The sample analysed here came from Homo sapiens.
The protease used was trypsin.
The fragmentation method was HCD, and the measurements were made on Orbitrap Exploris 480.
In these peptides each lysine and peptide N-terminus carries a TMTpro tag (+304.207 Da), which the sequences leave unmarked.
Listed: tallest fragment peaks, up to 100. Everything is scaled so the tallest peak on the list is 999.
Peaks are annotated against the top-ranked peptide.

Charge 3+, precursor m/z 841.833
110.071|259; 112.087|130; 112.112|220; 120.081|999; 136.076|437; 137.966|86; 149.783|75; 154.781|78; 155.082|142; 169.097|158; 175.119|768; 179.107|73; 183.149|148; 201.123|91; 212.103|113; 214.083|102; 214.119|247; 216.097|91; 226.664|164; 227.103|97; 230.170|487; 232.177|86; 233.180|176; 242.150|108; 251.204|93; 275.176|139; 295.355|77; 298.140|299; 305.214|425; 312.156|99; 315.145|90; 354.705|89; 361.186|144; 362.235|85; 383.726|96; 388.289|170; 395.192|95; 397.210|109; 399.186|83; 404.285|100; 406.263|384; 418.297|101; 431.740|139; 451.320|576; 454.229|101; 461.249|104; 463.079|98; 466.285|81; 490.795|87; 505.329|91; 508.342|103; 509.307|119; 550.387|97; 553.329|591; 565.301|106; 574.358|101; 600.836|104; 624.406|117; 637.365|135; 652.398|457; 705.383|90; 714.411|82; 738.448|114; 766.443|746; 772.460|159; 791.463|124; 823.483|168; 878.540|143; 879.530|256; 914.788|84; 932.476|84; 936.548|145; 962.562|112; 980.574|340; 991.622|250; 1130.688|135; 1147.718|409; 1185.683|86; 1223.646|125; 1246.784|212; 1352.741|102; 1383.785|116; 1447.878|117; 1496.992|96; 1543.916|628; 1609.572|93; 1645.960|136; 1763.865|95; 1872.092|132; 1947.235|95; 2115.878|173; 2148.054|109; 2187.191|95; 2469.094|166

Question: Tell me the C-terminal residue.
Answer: Arginine, i.e. R.

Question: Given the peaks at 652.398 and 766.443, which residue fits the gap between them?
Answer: The interval measures 114.045 and matches asparagine (N), residue mass 114.043.

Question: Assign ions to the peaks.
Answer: {"immonium F": 120.081, "y1": 175.119, "b4": 766.443, "y12": 1543.916, "b2": 553.329, "b3": 652.398, "whole tag": 305.214, "y8": 1147.718, "b1": 406.263, "b6": 980.574, "int. PAE": 298.140, "b5": 879.530, "y6": 991.622, "int. VN": 214.119, "y9": 1246.784, "y12++": 772.460, "int. PA": 169.097, "y15++": 936.548, "int. FVN": 361.186, "y5": 878.540, "b13": 1645.960, "y8-NH3": 1130.688, "y15": 1872.092, "immonium R-NH3": 112.087, "a3": 624.406, "a4": 738.448, "b6-H2O": 962.562, "int. PAEV": 397.210, "int. PAEVG": 454.229, "y8++": 574.358, "int. TPAE": 399.186}

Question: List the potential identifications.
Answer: TFVNITPAEVGVLVGKDR
Assignment confidence: confident

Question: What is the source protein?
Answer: Profilin-1 (PFN1, P07737), residues 39 to 56.

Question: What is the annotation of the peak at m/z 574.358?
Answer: Ion y8++ is the peak at m/z 574.358: the last 8 residues (GVLVGKDR), charge 2+.

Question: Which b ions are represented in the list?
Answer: b1, b2, b3, b4, b5, b6 and b13.

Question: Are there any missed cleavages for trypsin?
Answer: Missed cleavage count: 1; located after K16.